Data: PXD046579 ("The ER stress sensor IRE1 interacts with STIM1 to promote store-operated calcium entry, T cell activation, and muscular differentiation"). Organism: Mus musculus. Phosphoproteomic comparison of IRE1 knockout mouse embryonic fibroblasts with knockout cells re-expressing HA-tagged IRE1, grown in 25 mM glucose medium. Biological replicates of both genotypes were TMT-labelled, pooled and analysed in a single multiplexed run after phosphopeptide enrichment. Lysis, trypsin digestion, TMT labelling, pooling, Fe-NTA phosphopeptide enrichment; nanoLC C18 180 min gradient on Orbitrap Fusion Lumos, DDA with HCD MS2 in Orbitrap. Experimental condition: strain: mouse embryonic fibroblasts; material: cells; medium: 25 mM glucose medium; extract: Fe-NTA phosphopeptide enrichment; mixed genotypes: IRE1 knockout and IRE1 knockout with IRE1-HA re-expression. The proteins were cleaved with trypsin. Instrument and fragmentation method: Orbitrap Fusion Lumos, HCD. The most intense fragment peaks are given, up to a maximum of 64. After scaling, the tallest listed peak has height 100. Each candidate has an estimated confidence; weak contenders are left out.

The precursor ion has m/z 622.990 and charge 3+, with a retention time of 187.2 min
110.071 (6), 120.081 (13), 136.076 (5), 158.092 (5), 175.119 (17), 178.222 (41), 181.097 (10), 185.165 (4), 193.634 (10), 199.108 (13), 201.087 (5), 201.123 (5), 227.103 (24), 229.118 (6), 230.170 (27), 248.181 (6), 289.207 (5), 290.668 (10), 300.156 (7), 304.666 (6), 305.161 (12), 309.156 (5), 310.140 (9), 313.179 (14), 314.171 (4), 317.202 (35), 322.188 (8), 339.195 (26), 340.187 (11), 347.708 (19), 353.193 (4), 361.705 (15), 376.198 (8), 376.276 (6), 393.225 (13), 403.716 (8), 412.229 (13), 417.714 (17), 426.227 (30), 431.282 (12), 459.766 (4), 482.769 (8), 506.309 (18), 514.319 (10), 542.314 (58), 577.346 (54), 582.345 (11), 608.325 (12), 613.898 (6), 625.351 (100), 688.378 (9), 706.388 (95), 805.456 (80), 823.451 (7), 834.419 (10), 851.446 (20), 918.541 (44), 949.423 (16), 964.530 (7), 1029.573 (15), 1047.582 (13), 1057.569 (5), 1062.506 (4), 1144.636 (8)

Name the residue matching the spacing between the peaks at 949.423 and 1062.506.
The peaks are 113.083 apart, matching leucine or isoleucine (L/I) with residue mass 113.084.

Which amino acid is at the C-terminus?
R = arginine.

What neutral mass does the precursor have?
A neutral mass of 1865.948 Da follows from (m/z − 1.00728) × 3.

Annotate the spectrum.
175.119 is y1 +R; 322.188 is y2 +F; 393.225 is y3 +A; 506.309 is y4 +L; 577.346 is y5 +A; 706.388 is y6 +E; 805.456 is y7 +V; 918.541 is y8 +L; 1047.582 is y9 +E; 1144.636 is y10 +P; 317.202 is b1 +(+229.16)-S; 542.314 is b3 +PQ; 949.423 is b6 +T(+79.97)PE; 1062.506 is b7 +L; 158.092 is y1-NH3; 305.161 is y2-NH3; 376.198 is y3-NH3; 688.378 is y6-H2O; 1029.573 is y9-H2O; 625.351 is b4-H3PO4; 851.446 is b6-H3PO4; 964.530 is b7-H3PO4; 289.207 is a1; 514.319 is a3; 199.108 is internal PE-CO; 201.087 is internal EA; 201.123 is internal VE-CO; 227.103 is internal PE; 229.118 is internal VE; 300.156 is internal VEA; 314.171 is internal EAL; 340.187 is internal PEL; 120.081 is imm. F; 230.170 is tag ion

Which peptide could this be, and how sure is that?
  (+229.16)-SPQT(+79.97)PELVEALAFR (firm, 99%)